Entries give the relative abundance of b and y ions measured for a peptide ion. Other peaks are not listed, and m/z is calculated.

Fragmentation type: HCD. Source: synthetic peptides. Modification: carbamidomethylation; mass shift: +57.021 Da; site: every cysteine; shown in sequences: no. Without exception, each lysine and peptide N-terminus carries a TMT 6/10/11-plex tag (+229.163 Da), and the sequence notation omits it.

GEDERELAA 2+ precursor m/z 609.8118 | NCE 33
161.092 6 y2
274.176 1 y3
287.192 2 b1
408.706 16 b5++
416.234 8 b2
473.227 17 b6++
529.769 16 b7++
531.261 100 b3
559.320 13 y5
565.288 27 b8++
660.304 11 b4
688.362 90 y6
803.389 4 y7

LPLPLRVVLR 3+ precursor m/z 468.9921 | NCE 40
175.119 52 y1
288.203 5 y2
321.724 2 y5++
343.254 100 b1
387.271 9 y3
426.793 13 y7++
440.307 12 b2
460.318 17 b6++
483.335 3 y8++
486.340 20 y4
509.852 8 b7++
531.861 50 y9++
553.391 51 b3
559.387 10 b8++
615.929 5 b9++
763.528 3 b5
852.578 5 y7
1062.715 3 y9

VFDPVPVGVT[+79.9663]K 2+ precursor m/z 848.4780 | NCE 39
329.239 37 b1
376.276 27 y1
476.307 14 b2
591.334 100 b3
688.387 12 b4
787.455 21 b5
884.508 1 b6
983.576 3 b7
1040.598 3 b8
1139.666 1 b9

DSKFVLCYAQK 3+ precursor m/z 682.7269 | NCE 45
345.197 51 b1
376.276 66 y1
395.247 29 b3++
432.229 17 b2
468.781 76 b4++
504.334 100 y2
518.316 63 b5++
574.858 30 b6++
575.371 63 y3
654.873 18 b7++
736.405 5 b8++
738.435 24 y4
771.923 2 b9++
789.487 19 b3
851.492 13 y10++
898.465 21 y5
936.555 28 b4
1011.549 14 y6
1035.624 16 b5
1110.618 5 y7
1148.708 9 b6
1257.686 3 y8
1308.739 3 b7
1471.802 1 b8

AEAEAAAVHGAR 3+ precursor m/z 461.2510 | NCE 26
175.119 23 y1
220.622 55 y4++
270.156 18 y5++
303.178 41 y3
305.675 21 y6++
341.193 27 y7++
376.712 15 y8++
430.250 18 b2
440.236 100 y4
441.233 34 y9++
501.287 29 b3
539.305 42 y5
540.288 19 b9++
610.342 40 y6
630.330 58 b4
681.379 11 y7
701.367 67 b5
772.404 39 b6
843.441 49 b7
942.509 24 b8

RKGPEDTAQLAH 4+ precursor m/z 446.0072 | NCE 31
156.077 100 y1
227.114 15 y2
340.198 2 y3
342.887 4 b5+++
381.229 33 b6+++
414.912 9 b7+++
438.591 23 b8+++
481.277 82 b9+++
513.827 4 b5++
518.972 11 b10+++
539.294 1 y5
542.651 5 b11+++
571.340 17 b6++
621.864 11 b7++
640.341 2 y6
657.383 40 b8++
721.412 85 b9++
777.954 9 b10++

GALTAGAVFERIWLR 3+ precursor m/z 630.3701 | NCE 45
120.081 37 imm(F)
175.119 100 y1
287.192 17 b1
288.203 11 y2
358.229 48 b2
372.237 10 y5++
471.313 41 b3
474.282 18 y3
510.293 4 y7++
572.361 45 b4
587.366 22 y4
643.398 18 b5
651.872 18 b11++
659.375 5 y11++
700.419 62 b6
708.414 3 b12++
709.899 4 y12++
743.468 21 y5
771.456 38 b7
801.454 5 b13++
870.525 13 b8
1118.647 4 y8

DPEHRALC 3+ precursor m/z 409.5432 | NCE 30
179.048 56 y1
292.133 4 y2
328.668 17 y5++
345.197 100 b1
354.679 3 b4++
393.190 1 y6++
432.730 20 b5++
441.716 37 y7++
468.248 31 b6++
519.271 13 y4
524.790 43 b7++
571.292 16 b3
656.330 21 y5
785.372 4 y6

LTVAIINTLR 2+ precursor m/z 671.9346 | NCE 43
175.119 67 y1
288.203 11 y2
343.254 42 b1
389.251 7 y3
444.302 26 b2
503.294 4 y4
543.370 36 b3
614.407 100 b4
616.378 9 y5
727.492 69 b5
729.462 6 y6
800.499 18 y7
840.576 17 b6
899.567 15 y8
954.619 10 b7
1000.615 29 y9

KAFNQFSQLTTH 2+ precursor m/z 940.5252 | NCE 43
156.077 100 y1
257.124 25 y2
358.172 9 y3
471.256 2 y4
587.428 32 b1
597.855 22 b6++
641.371 20 b7++
658.465 13 b2
705.401 7 b8++
805.534 8 b3
919.577 16 b4
1047.635 12 b5
1194.703 5 b6
1281.736 4 b7
1409.794 3 b8